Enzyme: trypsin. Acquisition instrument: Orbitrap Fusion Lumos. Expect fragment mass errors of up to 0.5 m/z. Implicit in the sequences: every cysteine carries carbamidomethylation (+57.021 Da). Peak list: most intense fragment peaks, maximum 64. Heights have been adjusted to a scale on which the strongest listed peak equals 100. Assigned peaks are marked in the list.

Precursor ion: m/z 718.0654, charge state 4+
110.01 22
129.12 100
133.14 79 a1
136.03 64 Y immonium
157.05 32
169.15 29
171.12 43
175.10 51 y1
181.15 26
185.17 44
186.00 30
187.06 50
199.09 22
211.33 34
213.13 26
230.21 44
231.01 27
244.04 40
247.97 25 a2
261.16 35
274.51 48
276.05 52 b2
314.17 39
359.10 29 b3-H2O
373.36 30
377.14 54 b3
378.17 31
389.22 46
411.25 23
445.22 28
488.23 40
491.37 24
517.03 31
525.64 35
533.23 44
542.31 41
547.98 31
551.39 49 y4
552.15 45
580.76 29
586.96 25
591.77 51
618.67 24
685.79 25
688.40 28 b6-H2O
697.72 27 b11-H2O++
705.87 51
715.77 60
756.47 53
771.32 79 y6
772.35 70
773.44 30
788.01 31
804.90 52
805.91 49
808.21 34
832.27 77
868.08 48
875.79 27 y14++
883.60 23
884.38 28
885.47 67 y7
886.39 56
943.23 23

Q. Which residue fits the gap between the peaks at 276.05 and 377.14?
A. Between the peaks lies a gap of 101.09, matching threonine (T), for which the residue mass is 101.05.

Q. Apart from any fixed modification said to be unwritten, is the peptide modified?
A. No, nothing to report.

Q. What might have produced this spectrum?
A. CDTIDTREEYEMKDPTNGYYNVR (near certain)

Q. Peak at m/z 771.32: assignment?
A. The signal at m/z 771.32 corresponds to y6, namely the last 6 residues (GYYNVR), charge 1+.

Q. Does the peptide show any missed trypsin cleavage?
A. 2 skipped, after R7 and K13.